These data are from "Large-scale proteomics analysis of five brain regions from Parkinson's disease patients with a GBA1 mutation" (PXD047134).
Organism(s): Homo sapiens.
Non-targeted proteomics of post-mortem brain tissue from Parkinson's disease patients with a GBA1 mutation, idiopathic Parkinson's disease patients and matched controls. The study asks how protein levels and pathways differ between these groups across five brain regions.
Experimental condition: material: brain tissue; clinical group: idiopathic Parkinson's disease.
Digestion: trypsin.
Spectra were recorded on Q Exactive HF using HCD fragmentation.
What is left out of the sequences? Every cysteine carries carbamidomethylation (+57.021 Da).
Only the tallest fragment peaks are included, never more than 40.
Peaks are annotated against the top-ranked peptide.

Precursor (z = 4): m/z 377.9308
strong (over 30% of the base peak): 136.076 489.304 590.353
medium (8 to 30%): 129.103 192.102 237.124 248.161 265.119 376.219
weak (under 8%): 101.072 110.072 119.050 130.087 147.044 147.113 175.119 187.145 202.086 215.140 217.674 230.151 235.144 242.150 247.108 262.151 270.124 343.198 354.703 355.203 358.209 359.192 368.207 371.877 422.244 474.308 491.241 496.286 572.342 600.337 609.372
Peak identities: imm Q = 101.072, imm H = 110.072, y2 = 262.151, y1 = 175.119
Proposed peptides:
1. EWSQHINGASHSR (confidence 0.60)
Observed mass: 1507.694 Da